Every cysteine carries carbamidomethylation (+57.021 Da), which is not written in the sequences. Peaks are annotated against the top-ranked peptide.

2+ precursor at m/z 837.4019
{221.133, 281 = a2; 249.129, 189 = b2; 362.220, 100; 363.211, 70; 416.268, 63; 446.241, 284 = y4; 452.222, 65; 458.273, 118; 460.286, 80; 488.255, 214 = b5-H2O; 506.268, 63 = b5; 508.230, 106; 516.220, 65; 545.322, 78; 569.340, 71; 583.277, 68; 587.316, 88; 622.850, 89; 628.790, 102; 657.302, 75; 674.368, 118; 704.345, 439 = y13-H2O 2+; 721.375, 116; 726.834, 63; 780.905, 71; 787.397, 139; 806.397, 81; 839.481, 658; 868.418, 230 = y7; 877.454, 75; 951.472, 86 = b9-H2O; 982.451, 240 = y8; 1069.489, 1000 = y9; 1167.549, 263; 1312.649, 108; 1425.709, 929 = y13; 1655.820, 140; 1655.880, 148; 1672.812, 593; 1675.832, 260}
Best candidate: TFLGSVSNYCVNNAK
Match confidence: fairly high, 90%
Could also be: -
PTMs: only the fixed ones
Share of listed intensity explained: 49%
Bonds covered: 6 of 14
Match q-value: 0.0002
Species: Arabidopsis thaliana
Observed mass: 1672.789 Da

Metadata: In terms of species, the sample is from Arabidopsis thaliana. Sample conditions: material: seedlings; time: 10 days; extract: anti-GFP immunoprecipitation. Digestion protease: trypsin. MS instrument: timsTOF Pro | fragmentation: CID.